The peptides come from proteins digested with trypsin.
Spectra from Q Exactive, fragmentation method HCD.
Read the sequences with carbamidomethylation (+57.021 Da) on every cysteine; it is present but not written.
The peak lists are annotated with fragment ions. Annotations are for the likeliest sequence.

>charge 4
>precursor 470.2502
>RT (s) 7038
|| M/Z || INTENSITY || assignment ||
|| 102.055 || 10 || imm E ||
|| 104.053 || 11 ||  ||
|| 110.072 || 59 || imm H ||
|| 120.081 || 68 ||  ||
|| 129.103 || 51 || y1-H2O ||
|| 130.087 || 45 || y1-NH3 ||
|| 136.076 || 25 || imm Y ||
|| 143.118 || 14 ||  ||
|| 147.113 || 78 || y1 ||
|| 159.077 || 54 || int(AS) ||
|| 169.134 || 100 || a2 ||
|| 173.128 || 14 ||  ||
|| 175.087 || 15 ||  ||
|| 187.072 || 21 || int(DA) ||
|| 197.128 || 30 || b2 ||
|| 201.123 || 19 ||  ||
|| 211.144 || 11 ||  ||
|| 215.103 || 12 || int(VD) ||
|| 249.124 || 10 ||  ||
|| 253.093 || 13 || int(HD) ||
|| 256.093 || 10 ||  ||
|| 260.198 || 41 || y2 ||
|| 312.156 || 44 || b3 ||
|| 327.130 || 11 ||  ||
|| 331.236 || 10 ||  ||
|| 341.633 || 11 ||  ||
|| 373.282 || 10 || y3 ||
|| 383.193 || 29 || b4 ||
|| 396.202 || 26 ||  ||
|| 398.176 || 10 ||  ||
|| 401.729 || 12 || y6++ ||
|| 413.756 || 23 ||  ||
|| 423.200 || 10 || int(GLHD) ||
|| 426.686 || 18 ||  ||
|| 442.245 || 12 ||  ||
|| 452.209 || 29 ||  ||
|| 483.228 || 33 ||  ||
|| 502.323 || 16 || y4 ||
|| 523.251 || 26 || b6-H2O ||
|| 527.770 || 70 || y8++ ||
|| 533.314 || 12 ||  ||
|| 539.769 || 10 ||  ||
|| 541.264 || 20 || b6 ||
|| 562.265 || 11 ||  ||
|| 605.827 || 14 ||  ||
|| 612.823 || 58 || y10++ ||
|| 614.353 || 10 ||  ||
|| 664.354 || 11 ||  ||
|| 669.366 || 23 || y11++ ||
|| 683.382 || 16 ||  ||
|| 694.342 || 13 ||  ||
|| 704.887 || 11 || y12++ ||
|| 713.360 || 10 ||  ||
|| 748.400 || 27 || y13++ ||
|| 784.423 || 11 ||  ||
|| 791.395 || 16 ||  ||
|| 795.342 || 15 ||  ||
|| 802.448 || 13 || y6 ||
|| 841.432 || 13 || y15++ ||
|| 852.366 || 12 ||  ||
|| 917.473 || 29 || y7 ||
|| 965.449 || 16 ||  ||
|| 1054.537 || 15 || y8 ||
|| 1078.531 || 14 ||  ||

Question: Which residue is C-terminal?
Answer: That is lysine (K).

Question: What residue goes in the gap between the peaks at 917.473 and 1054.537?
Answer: A difference of 137.064 is observed; it matches histidine (H), residue mass 137.059.

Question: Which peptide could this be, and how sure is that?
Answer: PVDASALGLHDYHEIIK, 0.99

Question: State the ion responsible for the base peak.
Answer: The peak at m/z 169.134 comes from a2, that is, the first 2 residues (PV), charge 1+, minus CO.

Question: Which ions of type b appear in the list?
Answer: b2, b3, b4 and b6.